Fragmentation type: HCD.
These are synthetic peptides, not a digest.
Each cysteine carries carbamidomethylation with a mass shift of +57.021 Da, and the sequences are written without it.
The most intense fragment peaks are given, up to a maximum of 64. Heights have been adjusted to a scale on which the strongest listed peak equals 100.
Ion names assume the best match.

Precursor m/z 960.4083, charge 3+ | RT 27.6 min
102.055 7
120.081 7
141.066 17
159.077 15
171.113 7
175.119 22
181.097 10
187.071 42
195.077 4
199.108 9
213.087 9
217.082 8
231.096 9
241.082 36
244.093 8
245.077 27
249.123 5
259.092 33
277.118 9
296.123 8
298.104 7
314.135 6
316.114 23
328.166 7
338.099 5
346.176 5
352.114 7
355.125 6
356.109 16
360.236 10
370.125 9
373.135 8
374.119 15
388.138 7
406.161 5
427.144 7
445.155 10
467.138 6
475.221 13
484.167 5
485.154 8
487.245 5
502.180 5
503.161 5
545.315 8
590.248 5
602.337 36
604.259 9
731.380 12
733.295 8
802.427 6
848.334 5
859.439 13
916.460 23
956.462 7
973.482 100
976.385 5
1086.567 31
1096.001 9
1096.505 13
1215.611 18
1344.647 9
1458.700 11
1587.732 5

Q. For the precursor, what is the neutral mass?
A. 2878.203 Da [(m/z − 1.00728) × 3].

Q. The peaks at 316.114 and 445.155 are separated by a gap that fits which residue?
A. They sit 129.041 apart, and that matches glutamate (E) (residue mass 129.043).

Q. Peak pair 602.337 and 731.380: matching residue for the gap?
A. Gap: 129.043 | Match: glutamate (E) | Residue mass: 129.043

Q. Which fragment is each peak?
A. 175.119 y1, 360.236 y3, 545.315 y5, 602.337 y6, 731.380 y7, 859.439 y9, 916.460 y10, 973.482 y11, 487.245 y11(2+), 1086.567 y12, 1215.611 y13, 1344.647 y14, 1458.700 y15, 1587.732 y16, 1096.001 y21(2+), 187.071 b2, 316.114 b3, 445.155 b4, 956.462 y11-17, 298.104 b3-18, 427.144 b4-18, 159.077 a2, 171.113 IG internal, 181.097 PT-18 internal, 199.108 PT internal, 213.087 DP internal, 217.082 DE-28 internal, 231.096 EE-28 internal, 241.082 EE-18 internal, 244.093 EN internal, 245.077 DE internal, 249.123 TF internal, 259.092 EE internal, 277.118 FE internal, 296.123 DPT-18 internal, 314.135 DPT internal, 328.166 PTF-18 internal, 346.176 PTF internal, 355.125 EEN-18 internal, 356.109 DEE-18 internal, 370.125 EEE-18 internal, 373.135 EEN internal, 374.119 DEE internal, 388.138 EEE internal, 406.161 FEE internal, 475.221 PTFE internal, 502.180 EEEN internal, 503.161 DEEE internal, 604.259 PTFEE internal, 102.055 Imm-E, 120.081 Imm-F, 1096.505 y21(2+) M+1

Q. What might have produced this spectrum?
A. ADEEEDPTFEEENEEIGGGAEGGQGKR (0.99)

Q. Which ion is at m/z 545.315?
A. mz=545.315; ion=y5; description=the last 5 residues (GQGKR), charge 1+

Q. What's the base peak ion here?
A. That's y11 at m/z 973.482, in other words the last 11 residues (GGGAEGGQGKR), charge 1+.

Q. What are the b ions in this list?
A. b2, b3 and b4.

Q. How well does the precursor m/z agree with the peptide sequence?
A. A theoretical m/z of 960.4077 puts the error at +0.6 ppm.